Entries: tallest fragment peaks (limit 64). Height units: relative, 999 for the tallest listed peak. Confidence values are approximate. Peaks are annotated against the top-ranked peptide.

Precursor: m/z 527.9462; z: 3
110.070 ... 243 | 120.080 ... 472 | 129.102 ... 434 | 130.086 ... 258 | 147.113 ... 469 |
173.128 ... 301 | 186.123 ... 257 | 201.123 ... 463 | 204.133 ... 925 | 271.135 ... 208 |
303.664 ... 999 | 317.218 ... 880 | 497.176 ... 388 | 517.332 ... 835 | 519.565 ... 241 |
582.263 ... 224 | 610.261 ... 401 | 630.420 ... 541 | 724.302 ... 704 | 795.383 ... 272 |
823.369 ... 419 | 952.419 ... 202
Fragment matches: 110.070 is Imm-H, 120.080 is Imm-F, 129.102 is y1-H2O, 130.086 is y1-NH3, 147.113 is y1, 173.128 is internal LS-CO, 186.123 is y2-H2O, 201.123 is internal LS, 204.133 is y2, 317.218 is y3, 497.176 is b4, 517.332 is y5, 582.263 is a5, 610.261 is b5, 630.420 is y6, 724.302 is b6, 823.369 is b7, 952.419 is b8
Top candidate: DFN[-17.0265]HINVELSLLGK [more likely than not, 70%]

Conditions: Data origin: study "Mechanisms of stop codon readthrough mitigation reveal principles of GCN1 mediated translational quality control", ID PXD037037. The study's record names Caenorhabditis elegans and Homo sapiens. Proteolytic enzyme: trypsin. Instrument: Q Exactive HF (fragmentation by HCD).